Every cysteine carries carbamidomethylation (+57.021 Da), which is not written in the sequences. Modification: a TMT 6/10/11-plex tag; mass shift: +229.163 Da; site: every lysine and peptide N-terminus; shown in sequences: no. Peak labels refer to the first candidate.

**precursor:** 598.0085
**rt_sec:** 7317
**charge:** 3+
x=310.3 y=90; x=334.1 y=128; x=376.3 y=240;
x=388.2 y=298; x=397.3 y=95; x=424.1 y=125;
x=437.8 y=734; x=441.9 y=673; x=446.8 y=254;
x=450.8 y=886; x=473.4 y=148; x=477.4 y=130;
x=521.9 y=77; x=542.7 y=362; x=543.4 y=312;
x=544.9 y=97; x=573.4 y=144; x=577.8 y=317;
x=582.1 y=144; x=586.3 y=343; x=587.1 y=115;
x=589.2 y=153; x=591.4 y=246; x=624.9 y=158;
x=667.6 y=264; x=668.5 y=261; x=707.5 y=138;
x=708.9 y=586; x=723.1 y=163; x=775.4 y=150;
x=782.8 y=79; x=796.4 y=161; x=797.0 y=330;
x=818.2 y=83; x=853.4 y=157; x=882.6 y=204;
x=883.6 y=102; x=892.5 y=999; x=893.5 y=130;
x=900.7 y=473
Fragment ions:
y1: 376.3
b6-H2O++: 437.8
b6++: 446.8
y6++: 450.8
y2: 477.4
b8++: 544.9
y3-H2O: 573.4
y3: 591.4
b11++: 708.9
b5-H2O: 775.4
b6: 892.5
b6 iso1: 893.5
y6: 900.7
Top candidate: TPM[+15.9949]MSVPVLNTK
Assignment confidence: 0.50
Competing matches: TPMM[+15.9949]SVPVLNTK (confidence 0.40)
The fragments leave the site open.
Organism: Homo sapiens; Observed mass: 1791.004 Da

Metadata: The sample was taken from Homo sapiens. Sample details: run type: fraction series; strain: Jurkat; material: cells; health: T-cell acute lymphoblastic leukemia cell line; time: 4 hours; tmt channels: vehicle (DMSO) x3, ALV1 1 µM, ALV2 1 µM; fraction: 11. Peptides were generated by digestion with trypsin. Data were collected with CID fragmentation on Orbitrap Fusion Lumos. MS2 resolution: low (0.5 m/z tolerance).